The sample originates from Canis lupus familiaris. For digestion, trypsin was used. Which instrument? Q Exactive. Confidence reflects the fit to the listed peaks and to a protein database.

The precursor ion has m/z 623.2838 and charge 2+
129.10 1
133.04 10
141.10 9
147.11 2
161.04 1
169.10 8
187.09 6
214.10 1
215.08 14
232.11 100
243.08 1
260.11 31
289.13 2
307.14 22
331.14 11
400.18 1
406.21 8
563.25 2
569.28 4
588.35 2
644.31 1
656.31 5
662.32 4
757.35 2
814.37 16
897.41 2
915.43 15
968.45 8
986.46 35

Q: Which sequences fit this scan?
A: C[Carbamidomethyl]VATGTSYVC[Carbamidomethyl]K [very strong]

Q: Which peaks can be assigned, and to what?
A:
147.11,y1
307.14,y2
406.21,y3
569.28,y4
656.31,y5
757.35,y6
814.37,y7
915.43,y8
986.46,y9
260.11,b2
331.14,b3
129.10,y1-H2O
289.13,y2-H2O
897.41,y8-H2O
968.45,y9-H2O
133.04,a1
232.11,a2

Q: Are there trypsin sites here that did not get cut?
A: None were missed.

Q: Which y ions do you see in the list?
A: y1, y2, y3, y4, y5, y6, y7, y8 and y9.

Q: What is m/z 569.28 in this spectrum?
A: It is y4 at m/z 569.28: the last 4 residues (YVCK), charge 1+.

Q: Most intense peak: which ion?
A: Identity of m/z 232.11: a2 - the first 2 residues (CV), charge 1+, minus CO.